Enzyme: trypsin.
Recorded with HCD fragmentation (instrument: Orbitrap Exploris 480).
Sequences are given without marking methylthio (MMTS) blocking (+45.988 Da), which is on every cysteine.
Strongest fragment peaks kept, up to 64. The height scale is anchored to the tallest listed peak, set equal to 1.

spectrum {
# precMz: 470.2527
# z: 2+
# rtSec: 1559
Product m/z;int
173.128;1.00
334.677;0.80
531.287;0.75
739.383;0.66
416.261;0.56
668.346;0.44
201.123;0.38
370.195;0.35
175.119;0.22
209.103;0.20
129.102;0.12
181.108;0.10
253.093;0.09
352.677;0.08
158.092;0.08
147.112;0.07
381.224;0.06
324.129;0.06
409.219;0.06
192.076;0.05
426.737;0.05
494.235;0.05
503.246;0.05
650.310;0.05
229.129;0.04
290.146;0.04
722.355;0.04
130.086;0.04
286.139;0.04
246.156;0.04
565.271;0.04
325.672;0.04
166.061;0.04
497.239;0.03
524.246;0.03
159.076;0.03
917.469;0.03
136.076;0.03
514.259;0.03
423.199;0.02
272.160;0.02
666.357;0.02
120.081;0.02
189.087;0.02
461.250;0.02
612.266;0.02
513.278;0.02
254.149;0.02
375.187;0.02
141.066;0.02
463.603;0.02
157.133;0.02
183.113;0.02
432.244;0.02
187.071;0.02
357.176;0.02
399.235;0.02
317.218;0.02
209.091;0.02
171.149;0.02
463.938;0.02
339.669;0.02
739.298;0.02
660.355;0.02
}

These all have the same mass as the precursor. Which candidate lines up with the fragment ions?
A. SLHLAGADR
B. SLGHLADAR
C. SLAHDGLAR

Selected: C, SLAHDGLAR. Count of matched b and y ions: 6 for A, 6 for B and 13 for C.

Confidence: 0.99
What each peak is:
173.128: a2
334.677: y6^2
531.287: y5
739.383: y7
416.261: y4
668.346: y6
201.123: b2
370.195: y7^2
175.119: y1
209.103: int(AH)
181.108: int(AH-CO)
253.093: int(HD)
158.092: y1-NH3
381.224: a4
324.129: int(AHD)
409.219: b4
426.737: y8^2
229.129: y2-NH3
722.355: y7-NH3
286.139: int(DGL)
246.156: y2
325.672: y6-H2O^2
524.246: b5
514.259: y5-NH3
423.199: int(HDGL)
272.160: b3
461.250: precursor-H2O^2
513.278: y5-H2O
254.149: b3-H2O
183.113: b2-H2O
357.176: int(DGLA)
399.235: y4-NH3
Looks chimeric with: KASSEPM[+15.9949]EVDAVK (3+), giving y1 147.112, y3 317.218, y4 432.244, b5 503.246, y6 660.355